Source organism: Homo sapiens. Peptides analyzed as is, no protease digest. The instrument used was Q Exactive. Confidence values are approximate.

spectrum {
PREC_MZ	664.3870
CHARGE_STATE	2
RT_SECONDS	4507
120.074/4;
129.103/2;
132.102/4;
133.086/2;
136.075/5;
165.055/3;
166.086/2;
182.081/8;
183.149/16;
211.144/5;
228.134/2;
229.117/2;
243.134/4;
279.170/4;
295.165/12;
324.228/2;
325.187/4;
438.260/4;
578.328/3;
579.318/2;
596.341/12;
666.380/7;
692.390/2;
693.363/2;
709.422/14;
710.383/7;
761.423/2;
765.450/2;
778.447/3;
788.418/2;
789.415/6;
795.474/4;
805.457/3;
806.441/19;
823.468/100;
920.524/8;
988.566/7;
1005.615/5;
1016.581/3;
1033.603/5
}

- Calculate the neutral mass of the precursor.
  1326.759 Da, which is the difference m/z − 1.00728 multiplied by 2.

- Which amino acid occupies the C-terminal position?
  Tyrosine [Y].

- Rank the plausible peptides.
  LPINSALNPILY, probability 0.99

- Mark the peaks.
  136.075,immonium Y
182.081,y1
183.149,a2
211.144,b2
228.134,internal IN
295.165,y2
324.228,b3
325.187,internal PIN
578.328,b6-H2O
579.318,b6-NH3
596.341,b6
709.422,b7
795.474,a8
805.457,b8-H2O
806.441,b8-NH3
823.468,b8
920.524,b9
1005.615,a10
1016.581,b10-NH3
1033.603,b10

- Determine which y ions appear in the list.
  y1 and y2.

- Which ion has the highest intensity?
  Identity of m/z 823.468: b8 - the first 8 residues (LPINSALN), charge 1+.